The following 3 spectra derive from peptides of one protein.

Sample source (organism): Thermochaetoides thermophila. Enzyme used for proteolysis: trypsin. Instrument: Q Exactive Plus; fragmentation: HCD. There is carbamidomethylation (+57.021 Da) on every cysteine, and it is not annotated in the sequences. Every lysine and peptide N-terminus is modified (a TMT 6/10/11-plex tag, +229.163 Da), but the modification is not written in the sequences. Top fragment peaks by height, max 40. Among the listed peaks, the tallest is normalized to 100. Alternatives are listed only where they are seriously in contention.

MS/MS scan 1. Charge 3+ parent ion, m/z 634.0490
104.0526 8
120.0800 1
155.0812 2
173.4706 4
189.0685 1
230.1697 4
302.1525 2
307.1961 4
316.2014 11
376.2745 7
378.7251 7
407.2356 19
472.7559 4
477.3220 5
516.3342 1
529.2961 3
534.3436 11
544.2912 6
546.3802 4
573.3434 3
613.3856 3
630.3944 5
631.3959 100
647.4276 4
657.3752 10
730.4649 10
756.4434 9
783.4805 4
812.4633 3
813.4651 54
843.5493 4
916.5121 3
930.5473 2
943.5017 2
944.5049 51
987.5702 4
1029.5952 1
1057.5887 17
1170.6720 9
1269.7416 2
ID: AGADLVGMILVPGTK, very high, 99%
Matched peaks:
104.0526 8 imm. M
120.0800 1 ?
155.0812 2 int(PG)
173.4706 4 ?
189.0685 1 int(GM)
230.1697 4 cleaved tag
302.1525 2 int(GMI)
307.1961 4 y4-H2O++
316.2014 11 y4++
376.2745 7 y1
378.7251 7 ?
407.2356 19 ?
472.7559 4 ?
477.3220 5 y2
516.3342 1 y3-H2O
529.2961 3 ?
534.3436 11 y3
544.2912 6 b4
546.3802 4 ?
573.3434 3 ?
613.3856 3 y4-H2O
630.3944 5 ?
631.3959 100 y4
647.4276 4 ?
657.3752 10 b5
730.4649 10 y5
756.4434 9 b6
783.4805 4 ?
812.4633 3 ?
813.4651 54 b7
843.5493 4 y6
916.5121 3 a8
930.5473 2 ?
943.5017 2 ?
944.5049 51 b8
987.5702 4 ?
1029.5952 1 a9
1057.5887 17 b9
1170.6720 9 b10
1269.7416 2 b11

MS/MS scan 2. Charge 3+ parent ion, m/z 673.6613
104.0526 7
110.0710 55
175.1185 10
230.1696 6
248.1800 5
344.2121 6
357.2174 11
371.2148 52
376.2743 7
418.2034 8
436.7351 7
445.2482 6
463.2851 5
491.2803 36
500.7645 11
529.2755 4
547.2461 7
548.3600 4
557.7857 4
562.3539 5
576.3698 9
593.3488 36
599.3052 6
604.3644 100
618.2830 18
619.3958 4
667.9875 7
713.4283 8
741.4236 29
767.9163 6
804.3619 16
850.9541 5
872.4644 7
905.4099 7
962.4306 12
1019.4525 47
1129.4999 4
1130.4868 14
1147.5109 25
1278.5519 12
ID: NFLHMQGGTWAENER, very high, 99%
Matched peaks:
104.0526 7 imm. M
110.0710 55 imm. H
175.1185 10 y1
230.1696 6 cleaved tag
248.1800 5 ?
344.2121 6 b1
357.2174 11 ?
371.2148 52 b4++
376.2743 7 ?
418.2034 8 y3
436.7351 7 b5++
445.2482 6 ?
463.2851 5 a2
491.2803 36 b2
500.7645 11 b6++
529.2755 4 b7++
547.2461 7 y4
548.3600 4 ?
557.7857 4 b8++
562.3539 5 ?
576.3698 9 a3
593.3488 36 ?
599.3052 6 b9-H2O++
604.3644 100 b3
618.2830 18 y5
619.3958 4 ?
667.9875 7 prec-NH3+++
713.4283 8 a4
741.4236 29 b4
767.9163 6 ?
804.3619 16 y6
850.9541 5 ?
872.4644 7 b5
905.4099 7 y7
962.4306 12 y8
1019.4525 47 y9
1129.4999 4 y10-H2O
1130.4868 14 y10-NH3
1147.5109 25 y10
1278.5519 12 y11

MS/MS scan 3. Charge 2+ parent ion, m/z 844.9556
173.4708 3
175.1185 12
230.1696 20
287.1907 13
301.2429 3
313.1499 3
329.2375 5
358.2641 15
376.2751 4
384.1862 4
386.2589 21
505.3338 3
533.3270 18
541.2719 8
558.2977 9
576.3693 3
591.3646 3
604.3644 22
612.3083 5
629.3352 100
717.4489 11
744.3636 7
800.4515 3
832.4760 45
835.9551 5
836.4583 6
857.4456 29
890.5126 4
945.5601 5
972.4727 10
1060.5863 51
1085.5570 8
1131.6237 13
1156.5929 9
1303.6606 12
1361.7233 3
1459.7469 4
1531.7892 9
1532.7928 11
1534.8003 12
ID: GVFALDIDAPSQAR, high, 90%
Matched peaks:
173.4708 3 ?
175.1185 12 y1
230.1696 20 cleaved tag
287.1907 13 b1
301.2429 3 ?
313.1499 3 int(PSQ)
329.2375 5 ?
358.2641 15 a2
376.2751 4 ?
384.1862 4 int(APSQ)
386.2589 21 b2
505.3338 3 a3
533.3270 18 b3
541.2719 8 y5-NH3
558.2977 9 y5
576.3693 3 a4
591.3646 3 ?
604.3644 22 b4
612.3083 5 y6-NH3
629.3352 100 y6
717.4489 11 b5
744.3636 7 y7
800.4515 3 ?
832.4760 45 b6
835.9551 5 prec-H2O++
836.4583 6 prec-H2O++ 13C
857.4456 29 y8
890.5126 4 ?
945.5601 5 b7
972.4727 10 y9
1060.5863 51 b8
1085.5570 8 y10
1131.6237 13 b9
1156.5929 9 y11
1303.6606 12 y12
1361.7233 3 ?
1459.7469 4 ?
1531.7892 9 ?
1532.7928 11 ?
1534.8003 12 ?
Probably co-isolated: VWDAVEAVNTK, 2+, precursor 845.48. Ions: y1 376.2751, y3 591.3646, b5 800.4515, y6 890.5126, y10 1361.7233

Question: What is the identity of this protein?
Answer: Multifunctional tryptophan biosynthesis protein (CTHT_0070860, G0SFH6, Chaetomium thermophilum).

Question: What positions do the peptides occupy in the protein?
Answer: NFLHMQGGTWAENER (211-225), GVFALDIDAPSQAR (312-325), AGADLVGMILVPGTK (547-561).

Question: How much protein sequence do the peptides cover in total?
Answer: That is 44 of 775 residues, so 6%.